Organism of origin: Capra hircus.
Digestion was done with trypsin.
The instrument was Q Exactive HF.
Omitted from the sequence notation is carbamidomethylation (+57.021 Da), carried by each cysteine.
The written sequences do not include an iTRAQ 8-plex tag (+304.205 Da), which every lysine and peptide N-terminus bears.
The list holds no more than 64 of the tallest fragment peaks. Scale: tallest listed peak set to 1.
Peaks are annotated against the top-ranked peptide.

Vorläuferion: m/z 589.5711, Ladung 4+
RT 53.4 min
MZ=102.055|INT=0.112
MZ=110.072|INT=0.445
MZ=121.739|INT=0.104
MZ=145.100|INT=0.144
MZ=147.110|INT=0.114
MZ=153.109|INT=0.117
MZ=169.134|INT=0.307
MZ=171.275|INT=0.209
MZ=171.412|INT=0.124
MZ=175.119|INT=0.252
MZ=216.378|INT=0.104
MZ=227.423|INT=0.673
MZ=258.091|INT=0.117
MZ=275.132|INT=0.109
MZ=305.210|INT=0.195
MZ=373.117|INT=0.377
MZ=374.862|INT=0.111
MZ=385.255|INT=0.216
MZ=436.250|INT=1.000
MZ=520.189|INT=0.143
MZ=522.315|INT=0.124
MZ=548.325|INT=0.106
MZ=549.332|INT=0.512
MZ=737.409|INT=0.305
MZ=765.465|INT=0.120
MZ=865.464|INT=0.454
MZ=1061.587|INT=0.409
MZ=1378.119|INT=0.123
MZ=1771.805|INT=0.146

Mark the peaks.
{"imm(H)": 110.072, "y1": 175.119, "int(PC)": 258.091, "int(PCD)": 373.117, "y3": 385.255, "b1": 436.250, "int(PCDF)": 520.189, "y4": 522.315, "b2": 549.332, "y6": 737.409, "y7": 865.464, "y9": 1061.587}

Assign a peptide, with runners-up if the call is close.
MIPCDFLIPVQSQHPIR [99%]

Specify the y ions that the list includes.
y1, y3, y4, y6, y7 and y9.

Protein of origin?
Glucose-6-phosphate isomerase (A0A8C2RAT8), residues 409 to 425 (shared; other genes: 7).

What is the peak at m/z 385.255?
m/z 385.255 is labelled y3, which refers to the last 3 residues (PIR), charge 1+.